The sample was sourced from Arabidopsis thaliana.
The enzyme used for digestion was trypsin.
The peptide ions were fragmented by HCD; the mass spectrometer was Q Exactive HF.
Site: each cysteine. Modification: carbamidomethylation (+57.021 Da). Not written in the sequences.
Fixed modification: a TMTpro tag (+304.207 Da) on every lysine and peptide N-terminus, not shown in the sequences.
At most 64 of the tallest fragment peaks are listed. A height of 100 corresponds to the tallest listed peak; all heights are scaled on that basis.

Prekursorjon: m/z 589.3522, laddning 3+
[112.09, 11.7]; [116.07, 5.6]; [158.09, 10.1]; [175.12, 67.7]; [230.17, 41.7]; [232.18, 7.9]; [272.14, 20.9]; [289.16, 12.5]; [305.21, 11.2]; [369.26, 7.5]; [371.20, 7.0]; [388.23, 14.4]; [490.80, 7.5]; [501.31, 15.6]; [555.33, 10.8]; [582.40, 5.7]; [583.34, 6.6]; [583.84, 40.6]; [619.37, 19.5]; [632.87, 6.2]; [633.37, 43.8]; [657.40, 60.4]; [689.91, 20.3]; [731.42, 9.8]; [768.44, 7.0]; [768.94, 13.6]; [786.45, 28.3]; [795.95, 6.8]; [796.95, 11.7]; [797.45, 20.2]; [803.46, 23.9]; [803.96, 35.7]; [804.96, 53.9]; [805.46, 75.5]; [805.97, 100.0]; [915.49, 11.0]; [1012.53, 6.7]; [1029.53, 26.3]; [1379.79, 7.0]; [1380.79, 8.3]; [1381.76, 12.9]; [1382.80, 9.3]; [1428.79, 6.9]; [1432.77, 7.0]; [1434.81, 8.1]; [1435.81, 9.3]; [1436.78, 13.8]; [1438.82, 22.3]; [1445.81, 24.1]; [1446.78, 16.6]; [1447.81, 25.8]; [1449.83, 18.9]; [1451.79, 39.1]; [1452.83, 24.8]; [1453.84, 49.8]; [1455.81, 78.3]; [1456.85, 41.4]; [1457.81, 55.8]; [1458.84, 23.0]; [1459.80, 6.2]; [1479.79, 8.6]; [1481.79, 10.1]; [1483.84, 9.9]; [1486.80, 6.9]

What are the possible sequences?
KNEEGVIVNR
Assignment confidence: high

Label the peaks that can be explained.
imm(R-NH3): 112.09
y1-NH3: 158.09
y1: 175.12
y2-NH3: 272.14
y2: 289.16
intact tag: 305.21
b1++: 369.26
y3-NH3: 371.20
y3: 388.23
b3++: 490.80
y4: 501.31
b4++: 555.33
b5++: 583.84
b6++: 633.37
y6: 657.40
b7++: 689.91
y7-H2O: 768.44
y7: 786.45
y8: 915.49
y9: 1029.53

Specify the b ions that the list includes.
b1, b3, b4, b5, b6 and b7.